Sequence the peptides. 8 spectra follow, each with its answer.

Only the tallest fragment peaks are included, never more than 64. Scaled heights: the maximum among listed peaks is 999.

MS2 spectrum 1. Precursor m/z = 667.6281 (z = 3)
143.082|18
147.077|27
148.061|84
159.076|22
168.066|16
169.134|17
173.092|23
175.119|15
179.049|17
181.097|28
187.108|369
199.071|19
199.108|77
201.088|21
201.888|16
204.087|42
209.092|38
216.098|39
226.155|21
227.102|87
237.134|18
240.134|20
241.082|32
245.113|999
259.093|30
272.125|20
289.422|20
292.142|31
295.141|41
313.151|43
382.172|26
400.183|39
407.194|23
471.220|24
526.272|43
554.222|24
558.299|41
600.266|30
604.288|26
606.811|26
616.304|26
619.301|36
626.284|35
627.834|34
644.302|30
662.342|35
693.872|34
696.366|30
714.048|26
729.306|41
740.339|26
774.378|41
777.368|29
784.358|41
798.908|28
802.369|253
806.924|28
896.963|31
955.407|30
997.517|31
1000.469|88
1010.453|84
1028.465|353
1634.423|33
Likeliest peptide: EDSRGVGTPEPTNSAEEPE [probable]
Interpreted peaks:
143.082|18 "?"
147.077|27 "?"
148.061|84 "y1"
159.076|22 "int GT"
168.066|16 "?"
169.134|17 "?"
173.092|23 "int AE-CO"
175.119|15 "?"
179.049|17 "?"
181.097|28 "int TP-H2O"
187.108|369 "?"
199.071|19 "?"
199.108|77 "int TP"
201.088|21 "int AE"
201.888|16 "?"
204.087|42 "?"
209.092|38 "?"
216.098|39 "int TN"
226.155|21 "?"
227.102|87 "y2-H2O"
237.134|18 "?"
240.134|20 "?"
241.082|32 "int EE-H2O"
245.113|999 "y2"
259.093|30 "int EE"
272.125|20 "?"
289.422|20 "?"
292.142|31 "?"
295.141|41 "int PTN-H2O"
313.151|43 "int PTN"
382.172|26 "?"
400.183|39 "int PTNS"
407.194|23 "?"
471.220|24 "int PTNSA"
526.272|43 "?"
554.222|24 "?"
558.299|41 "?"
600.266|30 "int PTNSAE"
604.288|26 "?"
606.811|26 "?"
616.304|26 "a6"
619.301|36 "?"
626.284|35 "b6-H2O"
627.834|34 "?"
644.302|30 "b6"
662.342|35 "?"
693.872|34 "?"
696.366|30 "?"
714.048|26 "?"
729.306|41 "?"
740.339|26 "?"
774.378|41 "a8"
777.368|29 "?"
784.358|41 "b8-H2O"
798.908|28 "?"
802.369|253 "b8"
806.924|28 "?"
896.963|31 "?"
955.407|30 "y9-H2O"
997.517|31 "?"
1000.469|88 "a10"
1010.453|84 "b10-H2O"
1028.465|353 "b10"
1634.423|33 "?"

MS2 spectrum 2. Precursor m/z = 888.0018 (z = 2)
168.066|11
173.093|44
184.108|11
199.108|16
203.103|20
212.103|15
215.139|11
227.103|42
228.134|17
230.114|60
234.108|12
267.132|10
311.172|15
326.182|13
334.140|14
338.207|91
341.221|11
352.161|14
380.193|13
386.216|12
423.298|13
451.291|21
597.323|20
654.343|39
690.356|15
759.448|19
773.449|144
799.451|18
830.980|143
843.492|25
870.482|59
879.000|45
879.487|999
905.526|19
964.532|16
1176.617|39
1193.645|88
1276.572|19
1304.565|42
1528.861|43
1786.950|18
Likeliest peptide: (pyro)-QLLLNPSRANLSVRPN [probable]
Interpreted peaks:
168.066|11 "?"
173.093|44 "?"
184.108|11 "?"
199.108|16 "?"
203.103|20 "?"
212.103|15 "y2-H2O"
215.139|11 "?"
227.103|42 "?"
228.134|17 "int LN"
230.114|60 "y2"
234.108|12 "?"
267.132|10 "?"
311.172|15 "?"
326.182|13 "?"
334.140|14 "?"
338.207|91 "b3"
341.221|11 "int LLN"
352.161|14 "?"
380.193|13 "?"
386.216|12 "y3"
423.298|13 "a4"
451.291|21 "b4"
597.323|20 "y11-NH3 2+"
654.343|39 "y12-NH3 2+"
690.356|15 "?"
759.448|19 "?"
773.449|144 "b14 2+"
799.451|18 "y7"
830.980|143 "?"
843.492|25 "?"
870.482|59 "y8"
879.000|45 "prec-H2O 2+"
879.487|999 "prec-NH3 2+"
905.526|19 "b8"
964.532|16 "?"
1176.617|39 "?"
1193.645|88 "y11-NH3"
1276.572|19 "?"
1304.565|42 "?"
1528.861|43 "b14-NH3"
1786.950|18 "?"

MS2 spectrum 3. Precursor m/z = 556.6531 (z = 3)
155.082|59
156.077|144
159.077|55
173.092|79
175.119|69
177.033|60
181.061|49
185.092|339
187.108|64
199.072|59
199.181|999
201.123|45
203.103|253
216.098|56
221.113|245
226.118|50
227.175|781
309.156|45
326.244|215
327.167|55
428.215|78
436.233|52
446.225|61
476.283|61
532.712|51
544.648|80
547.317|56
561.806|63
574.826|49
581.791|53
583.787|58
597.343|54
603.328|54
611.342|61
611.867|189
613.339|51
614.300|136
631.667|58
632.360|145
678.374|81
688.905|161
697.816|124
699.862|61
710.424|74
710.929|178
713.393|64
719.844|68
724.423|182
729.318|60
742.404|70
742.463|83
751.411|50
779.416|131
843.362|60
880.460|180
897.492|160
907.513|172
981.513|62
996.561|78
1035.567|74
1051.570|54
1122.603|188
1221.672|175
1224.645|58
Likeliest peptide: LIVSQKTPRAQPGATT [probable]
Interpreted peaks:
155.082|59 "int PG"
156.077|144 "?"
159.077|55 "?"
173.092|79 "int AT"
175.119|69 "?"
177.033|60 "?"
181.061|49 "?"
185.092|339 "?"
187.108|64 "int VS"
199.072|59 "?"
199.181|999 "a2"
201.123|45 "?"
203.103|253 "y2-H2O"
216.098|56 "int SQ"
221.113|245 "y2"
226.118|50 "int QP"
227.175|781 "b2"
309.156|45 "?"
326.244|215 "b3"
327.167|55 "int PGAT"
428.215|78 "y5-H2O"
436.233|52 "?"
446.225|61 "y5"
476.283|61 "?"
532.712|51 "?"
544.648|80 "?"
547.317|56 "?"
561.806|63 "?"
574.826|49 "?"
581.791|53 "?"
583.787|58 "?"
597.343|54 "?"
603.328|54 "?"
611.342|61 "?"
611.867|189 "b11 2+"
613.339|51 "?"
614.300|136 "?"
631.667|58 "?"
632.360|145 "?"
678.374|81 "?"
688.905|161 "b13 2+"
697.816|124 "?"
699.862|61 "?"
710.424|74 "?"
710.929|178 "?"
713.393|64 "?"
719.844|68 "?"
724.423|182 "b14 2+"
729.318|60 "?"
742.404|70 "?"
742.463|83 "?"
751.411|50 "?"
779.416|131 "?"
843.362|60 "?"
880.460|180 "y9-H2O"
897.492|160 "?"
907.513|172 "?"
981.513|62 "y10-H2O"
996.561|78 "?"
1035.567|74 "?"
1051.570|54 "?"
1122.603|188 "?"
1221.672|175 "?"
1224.645|58 "?"

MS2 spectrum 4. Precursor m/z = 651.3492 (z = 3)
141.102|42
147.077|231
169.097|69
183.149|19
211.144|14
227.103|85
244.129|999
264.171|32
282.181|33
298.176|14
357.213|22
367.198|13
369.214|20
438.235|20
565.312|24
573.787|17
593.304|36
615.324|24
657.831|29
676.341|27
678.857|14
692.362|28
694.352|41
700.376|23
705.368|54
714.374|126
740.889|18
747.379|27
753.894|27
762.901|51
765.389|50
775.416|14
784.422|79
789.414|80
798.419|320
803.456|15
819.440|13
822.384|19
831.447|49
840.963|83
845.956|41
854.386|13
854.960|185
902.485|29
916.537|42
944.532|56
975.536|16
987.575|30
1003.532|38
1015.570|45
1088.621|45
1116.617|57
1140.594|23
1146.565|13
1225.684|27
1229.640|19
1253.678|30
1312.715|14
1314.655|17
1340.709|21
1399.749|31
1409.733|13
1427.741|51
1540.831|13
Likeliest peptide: APISSHTAPRPNPTPALPQ [secure]
Interpreted peaks:
141.102|42 "a2"
147.077|231 "y1"
169.097|69 "b2"
183.149|19 "int PI-CO"
211.144|14 "int PI"
227.103|85 "y2-NH3"
244.129|999 "y2"
264.171|32 "b3-H2O"
282.181|33 "b3"
298.176|14 "int PIS"
357.213|22 "y3"
367.198|13 "int PTPA"
369.214|20 "b4"
438.235|20 "b5-H2O"
565.312|24 "a6"
573.787|17 "?"
593.304|36 "b6"
615.324|24 "b12 2+"
657.831|29 "?"
676.341|27 "b7-H2O"
678.857|14 "?"
692.362|28 "?"
694.352|41 "b7"
700.376|23 "?"
705.368|54 "b14-H2O 2+"
714.374|126 "b14 2+"
740.889|18 "?"
747.379|27 "b8-H2O"
753.894|27 "b15-H2O 2+"
762.901|51 "b15 2+"
765.389|50 "b8"
775.416|14 "?"
784.422|79 "?"
789.414|80 "b16-H2O 2+"
798.419|320 "b16 2+"
803.456|15 "?"
819.440|13 "y8-H2O"
822.384|19 "?"
831.447|49 "?"
840.963|83 "?"
845.956|41 "b17-H2O 2+"
854.386|13 "?"
854.960|185 "b17 2+"
902.485|29 "?"
916.537|42 "?"
944.532|56 "?"
975.536|16 "?"
987.575|30 "?"
1003.532|38 "?"
1015.570|45 "?"
1088.621|45 "?"
1116.617|57 "?"
1140.594|23 "?"
1146.565|13 "?"
1225.684|27 "?"
1229.640|19 "b12"
1253.678|30 "?"
1312.715|14 "?"
1314.655|17 "?"
1340.709|21 "?"
1399.749|31 "a14"
1409.733|13 "b14-H2O"
1427.741|51 "b14"
1540.831|13 "?"

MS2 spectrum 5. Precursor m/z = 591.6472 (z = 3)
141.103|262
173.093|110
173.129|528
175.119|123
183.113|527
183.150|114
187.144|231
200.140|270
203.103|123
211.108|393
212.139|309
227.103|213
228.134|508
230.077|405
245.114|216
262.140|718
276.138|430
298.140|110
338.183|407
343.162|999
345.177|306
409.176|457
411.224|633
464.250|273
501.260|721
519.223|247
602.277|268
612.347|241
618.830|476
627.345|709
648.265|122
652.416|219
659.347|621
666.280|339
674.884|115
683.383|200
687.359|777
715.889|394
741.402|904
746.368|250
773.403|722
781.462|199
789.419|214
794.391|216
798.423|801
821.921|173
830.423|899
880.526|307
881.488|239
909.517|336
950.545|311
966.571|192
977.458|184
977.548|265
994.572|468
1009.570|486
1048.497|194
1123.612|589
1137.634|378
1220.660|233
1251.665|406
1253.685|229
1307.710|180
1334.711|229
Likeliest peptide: INDIIRAPTIEQM(ox)KD [secure]
Interpreted peaks:
141.103|262 "?"
173.093|110 "?"
173.129|528 "?"
175.119|123 "?"
183.113|527 "?"
183.150|114 "?"
187.144|231 "?"
200.140|270 "a2"
203.103|123 "?"
211.108|393 "b2-NH3"
212.139|309 "?"
227.103|213 "?"
228.134|508 "b2"
230.077|405 "?"
245.114|216 "y2-NH3"
262.140|718 "y2"
276.138|430 "?"
298.140|110 "?"
338.183|407 "?"
343.162|999 "b3"
345.177|306 "y3-CH4SO"
409.176|457 "y3"
411.224|633 "?"
464.250|273 "?"
501.260|721 "?"
519.223|247 "y4-H2O"
602.277|268 "y5-CH4SO"
612.347|241 "?"
618.830|476 "?"
627.345|709 "y11-CH4SO 2+"
648.265|122 "y5-H2O"
652.416|219 "?"
659.347|621 "y11 2+"
666.280|339 "y5"
674.884|115 "?"
683.383|200 "?"
687.359|777 "?"
715.889|394 "y12 2+"
741.402|904 "y13-CH4SO 2+"
746.368|250 "?"
773.403|722 "y13 2+"
781.462|199 "?"
789.419|214 "?"
794.391|216 "?"
798.423|801 "y14-CH4SO 2+"
821.921|173 "?"
830.423|899 "y14 2+"
880.526|307 "?"
881.488|239 "?"
909.517|336 "?"
950.545|311 "?"
966.571|192 "a9"
977.458|184 "y8"
977.548|265 "b9-NH3"
994.572|468 "b9"
1009.570|486 "?"
1048.497|194 "y9"
1123.612|589 "?"
1137.634|378 "?"
1220.660|233 "?"
1251.665|406 "?"
1253.685|229 "y11-CH4SO"
1307.710|180 "?"
1334.711|229 "?"

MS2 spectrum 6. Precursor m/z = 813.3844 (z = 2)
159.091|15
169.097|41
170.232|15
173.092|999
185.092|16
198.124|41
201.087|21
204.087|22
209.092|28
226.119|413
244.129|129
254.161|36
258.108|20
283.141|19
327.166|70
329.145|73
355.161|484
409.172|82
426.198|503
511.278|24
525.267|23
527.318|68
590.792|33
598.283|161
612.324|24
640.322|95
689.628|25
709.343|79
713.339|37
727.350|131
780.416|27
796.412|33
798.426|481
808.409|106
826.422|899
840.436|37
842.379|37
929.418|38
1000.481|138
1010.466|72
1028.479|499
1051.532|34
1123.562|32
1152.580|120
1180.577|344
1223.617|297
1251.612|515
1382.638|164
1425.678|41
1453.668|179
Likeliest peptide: SDPRWAESVPQEAPG [probable]
Interpreted peaks:
159.091|15 "Imm-W"
169.097|41 "?"
170.232|15 "?"
173.092|999 "y2"
185.092|16 "?"
198.124|41 "?"
201.087|21 "?"
204.087|22 "?"
209.092|28 "?"
226.119|413 "y3-H2O"
244.129|129 "y3"
254.161|36 "?"
258.108|20 "?"
283.141|19 "?"
327.166|70 "?"
329.145|73 "int QEA"
355.161|484 "y4-H2O"
409.172|82 "?"
426.198|503 "int PQEA"
511.278|24 "int PRWA"
525.267|23 "?"
527.318|68 "?"
590.792|33 "?"
598.283|161 "y6"
612.324|24 "?"
640.322|95 "int PRWAE"
689.628|25 "?"
709.343|79 "?"
713.339|37 "b6"
727.350|131 "int PRWAES"
780.416|27 "?"
796.412|33 "?"
798.426|481 "?"
808.409|106 "?"
826.422|899 "?"
840.436|37 "?"
842.379|37 "b7"
929.418|38 "b8"
1000.481|138 "a9"
1010.466|72 "b9-H2O"
1028.479|499 "b9"
1051.532|34 "?"
1123.562|32 "?"
1152.580|120 "?"
1180.577|344 "?"
1223.617|297 "?"
1251.612|515 "?"
1382.638|164 "b12"
1425.678|41 "a13"
1453.668|179 "b13"

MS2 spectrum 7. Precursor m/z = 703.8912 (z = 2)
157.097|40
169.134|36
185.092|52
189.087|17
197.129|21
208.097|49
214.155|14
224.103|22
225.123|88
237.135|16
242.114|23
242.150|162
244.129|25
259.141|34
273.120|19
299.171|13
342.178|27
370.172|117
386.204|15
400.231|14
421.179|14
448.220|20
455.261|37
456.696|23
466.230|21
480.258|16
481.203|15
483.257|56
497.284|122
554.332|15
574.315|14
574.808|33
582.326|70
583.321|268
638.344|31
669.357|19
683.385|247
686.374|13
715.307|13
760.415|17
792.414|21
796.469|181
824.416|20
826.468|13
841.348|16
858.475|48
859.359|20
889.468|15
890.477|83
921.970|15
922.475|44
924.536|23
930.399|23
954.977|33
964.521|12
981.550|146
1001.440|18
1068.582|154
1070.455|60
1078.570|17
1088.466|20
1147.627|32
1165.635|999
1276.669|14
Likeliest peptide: LQPSGQLVSPRPAG [secure]
Interpreted peaks:
157.097|40 "int PS-CO"
169.134|36 "?"
185.092|52 "int PS"
189.087|17 "?"
197.129|21 "?"
208.097|49 "?"
214.155|14 "a2"
224.103|22 "int PSG-H2O"
225.123|88 "b2-NH3"
237.135|16 "?"
242.114|23 "int PSG"
242.150|162 "b2"
244.129|25 "y3"
259.141|34 "?"
273.120|19 "int SGQ"
299.171|13 "int GQL"
342.178|27 "?"
370.172|117 "int QPSG"
386.204|15 "int SGQL"
400.231|14 "y4"
421.179|14 "?"
448.220|20 "?"
455.261|37 "a5"
456.696|23 "?"
466.230|21 "b5-NH3"
480.258|16 "y5-NH3"
481.203|15 "?"
483.257|56 "b5"
497.284|122 "y5"
554.332|15 "?"
574.315|14 "y12-H2O 2+"
574.808|33 "y12-NH3 2+"
582.326|70 "b11 2+"
583.321|268 "y12 2+"
638.344|31 "y13-H2O 2+"
669.357|19 "?"
683.385|247 "y7"
686.374|13 "?"
715.307|13 "?"
760.415|17 "?"
792.414|21 "?"
796.469|181 "y8"
824.416|20 "?"
826.468|13 "?"
841.348|16 "?"
858.475|48 "?"
859.359|20 "?"
889.468|15 "?"
890.477|83 "?"
921.970|15 "?"
922.475|44 "?"
924.536|23 "y9"
930.399|23 "?"
954.977|33 "?"
964.521|12 "y10-NH3"
981.550|146 "y10"
1001.440|18 "?"
1068.582|154 "y11"
1070.455|60 "?"
1078.570|17 "?"
1088.466|20 "?"
1147.627|32 "y12-H2O"
1165.635|999 "y12"
1276.669|14 "y13-NH3"

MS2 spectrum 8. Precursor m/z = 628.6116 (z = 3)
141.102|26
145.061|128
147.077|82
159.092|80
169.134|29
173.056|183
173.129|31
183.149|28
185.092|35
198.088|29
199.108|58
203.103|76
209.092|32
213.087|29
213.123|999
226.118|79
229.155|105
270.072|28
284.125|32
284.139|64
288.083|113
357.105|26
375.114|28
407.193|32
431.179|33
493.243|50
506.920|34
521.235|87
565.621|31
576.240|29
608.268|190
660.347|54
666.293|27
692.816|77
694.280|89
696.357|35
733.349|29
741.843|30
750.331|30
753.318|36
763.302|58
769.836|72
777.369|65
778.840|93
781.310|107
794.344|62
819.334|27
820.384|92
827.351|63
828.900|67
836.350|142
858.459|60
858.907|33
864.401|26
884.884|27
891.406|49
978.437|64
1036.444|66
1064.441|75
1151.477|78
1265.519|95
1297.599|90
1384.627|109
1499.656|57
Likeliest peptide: DGDSYRSPWSNKYDPP [secure]
Interpreted peaks:
141.102|26 "?"
145.061|128 "a2"
147.077|82 "?"
159.092|80 "Imm-W"
169.134|29 "?"
173.056|183 "b2"
173.129|31 "?"
183.149|28 "?"
185.092|35 "int SP"
198.088|29 "?"
199.108|58 "?"
203.103|76 "?"
209.092|32 "?"
213.087|29 "int DP"
213.123|999 "y2"
226.118|79 "?"
229.155|105 "?"
270.072|28 "b3-H2O"
284.125|32 "?"
284.139|64 "int PW"
288.083|113 "b3"
357.105|26 "b4-H2O"
375.114|28 "b4"
407.193|32 "int KYD"
431.179|33 "?"
493.243|50 "int SNKY"
506.920|34 "?"
521.235|87 "int NKYD"
565.621|31 "?"
576.240|29 "b10 2+"
608.268|190 "?"
660.347|54 "?"
666.293|27 "?"
692.816|77 "?"
694.280|89 "b6"
696.357|35 "?"
733.349|29 "y6"
741.843|30 "?"
750.331|30 "?"
753.318|36 "a7"
763.302|58 "b7-H2O"
769.836|72 "b13-H2O 2+"
777.369|65 "?"
778.840|93 "b13 2+"
781.310|107 "b7"
794.344|62 "?"
819.334|27 "?"
820.384|92 "y7"
827.351|63 "b14-H2O 2+"
828.900|67 "?"
836.350|142 "b14 2+"
858.459|60 "?"
858.907|33 "?"
864.401|26 "?"
884.884|27 "b15 2+"
891.406|49 "?"
978.437|64 "?"
1036.444|66 "a9"
1064.441|75 "b9"
1151.477|78 "b10"
1265.519|95 "b11"
1297.599|90 "?"
1384.627|109 "?"
1499.656|57 "?"

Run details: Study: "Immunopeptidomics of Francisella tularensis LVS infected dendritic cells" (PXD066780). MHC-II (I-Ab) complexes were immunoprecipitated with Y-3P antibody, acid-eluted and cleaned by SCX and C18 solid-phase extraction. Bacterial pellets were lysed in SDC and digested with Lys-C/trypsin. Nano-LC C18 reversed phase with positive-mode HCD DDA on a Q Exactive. The experiment did not involve protease digestion of the sample. Instrument = Q Exactive.